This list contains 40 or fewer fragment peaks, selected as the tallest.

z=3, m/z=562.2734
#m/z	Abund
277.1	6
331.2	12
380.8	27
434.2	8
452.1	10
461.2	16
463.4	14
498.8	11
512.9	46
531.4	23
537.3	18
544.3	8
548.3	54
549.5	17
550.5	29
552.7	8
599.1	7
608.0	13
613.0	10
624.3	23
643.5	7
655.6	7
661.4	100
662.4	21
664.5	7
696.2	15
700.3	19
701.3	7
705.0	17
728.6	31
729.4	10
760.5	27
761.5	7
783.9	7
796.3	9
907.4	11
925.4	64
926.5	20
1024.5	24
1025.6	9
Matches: {"FEALYN(deam)GEVINTGEK": "95%"}
PTMs: deamidation on N6
Molecular formula: C75H113N17O27
Calculated monoisotopic mass: 1683.7992 Da
Matched intensity: 70%
Bonds covered: 8 of 14
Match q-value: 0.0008
From protein: Glucose-6-phosphate isomerase (pgi, A0A1M5WR47)
Precursor neutral mass: 1683.798 Da
Stretches of unproven order: F1-E2, A3-L4, N6-G7, T12-K15
Ions assigned: 661.4 y6, 925.4 b8, 548.3 y5, 512.9 b9²⁺, 760.5 y7, 380.8 y7²⁺, 1024.5 b9, 531.4 y10²⁺, 624.3 b5, 662.4 y6+i, 926.5 b8+i, 705.0 y13²⁺, 461.2 b4, 463.4 b8²⁺, 331.2 y6²⁺, 907.4 b8-H2O, 613.0 y11²⁺, 796.3 b7, 1025.6 b9+i, 434.2 y4, 761.5 y7+i, 277.1 b2

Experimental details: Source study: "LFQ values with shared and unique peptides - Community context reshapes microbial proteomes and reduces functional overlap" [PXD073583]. Synthetic consortia of gut-derived bacteria were grown as single cultures, pairwise cultures and four-member communities in YCFA medium with wheat straw fiber or fructose as the carbon source. Proteomes of cell pellets and supernatants were profiled to test how community partners, versus carbon source, shape each species' protein abundance and functional overlap. Experimental condition: medium: YCFA medium. Enzyme used for proteolysis: trypsin. The data were collected using CID fragmentation. The fragment scans are low resolution (about ±0.5 m/z).